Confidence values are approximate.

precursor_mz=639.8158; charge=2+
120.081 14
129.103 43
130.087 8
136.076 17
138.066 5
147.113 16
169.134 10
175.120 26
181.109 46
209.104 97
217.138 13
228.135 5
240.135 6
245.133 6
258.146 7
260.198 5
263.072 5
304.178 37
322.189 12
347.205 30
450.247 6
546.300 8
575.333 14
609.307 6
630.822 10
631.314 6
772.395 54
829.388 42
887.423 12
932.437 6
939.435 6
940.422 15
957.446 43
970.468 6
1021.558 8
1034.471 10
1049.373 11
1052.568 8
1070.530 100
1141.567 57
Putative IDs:
1. HALQGYFDTAR [almost certain, 99%]
Modified residues: none; Chemical formula: C57H83N17O17; Intensity explained: 68%; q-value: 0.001; Neutral mass: 1277.617 Da; Residues the ladder does not order: G5-Y6, F7-D8, T9-A10
Assigned peaks:
120.081 14 imm. F
129.103 43 ?
130.087 8 ?
136.076 17 imm. Y
138.066 5 ?
147.113 16 ?
169.134 10 ?
175.120 26 y1
181.109 46 a2
209.104 97 b2
217.138 13 ?
228.135 5 ?
240.135 6 ?
245.133 6 b5-H2O++
258.146 7 ?
260.198 5 ?
263.072 5 ?
304.178 37 b3-H2O
322.189 12 b3
347.205 30 y3
450.247 6 b4
546.300 8 ?
575.333 14 ?
609.307 6 y5
630.822 10 ?
631.314 6 ?
772.395 54 ?
829.388 42 y7
887.423 12 ?
932.437 6 b8
939.435 6 y8-H2O
940.422 15 y8-NH3
957.446 43 y8
970.468 6 ?
1021.558 8 ?
1034.471 10 ?
1049.373 11 ?
1052.568 8 ?
1070.530 100 y9
1141.567 57 y10

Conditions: The sample: organism: Pseudodiploria clivosa; material: coral nubbin (tissue with skeleton). The digesting enzyme was trypsin. Data acquired on Orbitrap Fusion Lumos.